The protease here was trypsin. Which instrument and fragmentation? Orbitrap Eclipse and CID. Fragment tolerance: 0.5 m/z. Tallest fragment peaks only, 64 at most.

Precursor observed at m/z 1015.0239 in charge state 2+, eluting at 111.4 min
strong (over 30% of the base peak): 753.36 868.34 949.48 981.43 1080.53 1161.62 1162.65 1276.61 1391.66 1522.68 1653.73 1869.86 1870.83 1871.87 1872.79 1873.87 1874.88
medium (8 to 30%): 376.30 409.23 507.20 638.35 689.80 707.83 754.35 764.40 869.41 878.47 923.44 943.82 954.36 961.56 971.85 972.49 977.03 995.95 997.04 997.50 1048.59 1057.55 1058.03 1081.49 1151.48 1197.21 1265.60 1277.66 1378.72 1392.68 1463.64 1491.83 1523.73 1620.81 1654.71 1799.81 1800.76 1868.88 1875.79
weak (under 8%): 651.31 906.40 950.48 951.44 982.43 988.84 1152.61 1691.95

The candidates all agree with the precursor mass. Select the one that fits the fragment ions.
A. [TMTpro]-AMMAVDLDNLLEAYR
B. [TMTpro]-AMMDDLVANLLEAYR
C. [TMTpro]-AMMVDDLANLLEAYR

Which one? B, [TMTpro]-AMMDDLVANLLEAYR. Counting the matched b and y ions gives 17 for A, 24 for B and 18 for C.

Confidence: very strong, 99%
Ions assigned: b_1 376.30 | y_3 409.23 | b_2 507.20 | b_3 638.35 | y_5 651.31 | b_4 753.36 | b_4 13C 754.35 | y_6 764.40 | b_5 868.34 | b_5 13C 869.41 | y_7 878.47 | y_8 949.48 | y_8 13C 950.48 | b_6 981.43 | b_6 13C 982.43 | y_9 1048.59 | b_7 1080.53 | b_7 13C 1081.49 | b_8 1151.48 | b_8 13C 1152.61 | y_10 1161.62 | y_10 13C 1162.65 | b_9 1265.60 | y_11 1276.61 | y_11 13C 1277.66 | b_10 1378.72 | y_12 1391.66 | y_12 13C 1392.68 | b_11 1491.83 | y_13 1522.68 | y_13 13C 1523.73 | b_12 1620.81 | y_14 1653.73 | y_14 13C 1654.71 | b_13 1691.95